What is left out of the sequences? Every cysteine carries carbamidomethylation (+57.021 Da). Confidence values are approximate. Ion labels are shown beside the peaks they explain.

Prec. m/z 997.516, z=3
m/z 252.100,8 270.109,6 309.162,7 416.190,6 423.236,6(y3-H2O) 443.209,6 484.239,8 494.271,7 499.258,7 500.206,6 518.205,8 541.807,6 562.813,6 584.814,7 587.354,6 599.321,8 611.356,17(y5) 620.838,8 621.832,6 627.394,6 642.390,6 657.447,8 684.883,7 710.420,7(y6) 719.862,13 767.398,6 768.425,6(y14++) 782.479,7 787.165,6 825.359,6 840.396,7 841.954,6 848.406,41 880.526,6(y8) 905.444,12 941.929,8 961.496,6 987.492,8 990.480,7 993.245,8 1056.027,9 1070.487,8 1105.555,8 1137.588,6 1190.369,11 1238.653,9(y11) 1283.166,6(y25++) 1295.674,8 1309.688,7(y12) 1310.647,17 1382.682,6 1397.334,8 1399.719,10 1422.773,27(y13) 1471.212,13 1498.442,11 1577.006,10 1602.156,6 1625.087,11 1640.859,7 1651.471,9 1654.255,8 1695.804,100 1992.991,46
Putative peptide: TGPAVATLAGVTEAESLIADNEVAVIGFFK
Probability correct: 0.90
Mods: none | Formula: C135H216N32O44 | Theoretical neutral mass: 2989.5648 Da | Explained intensity: 13% | From protein: Protein disulfide-isomerase (p4hb, A0A8C9YQC7) | Residues: 182-211 | Measured neutral mass: 2989.526 Da | Order not shown by the fragments: T1-V5, A6-S16, D20-E22, V23-A24, I26-K30

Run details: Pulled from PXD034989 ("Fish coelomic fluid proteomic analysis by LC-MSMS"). Digestion was done with trypsin. The instrument used was timsTOF Pro.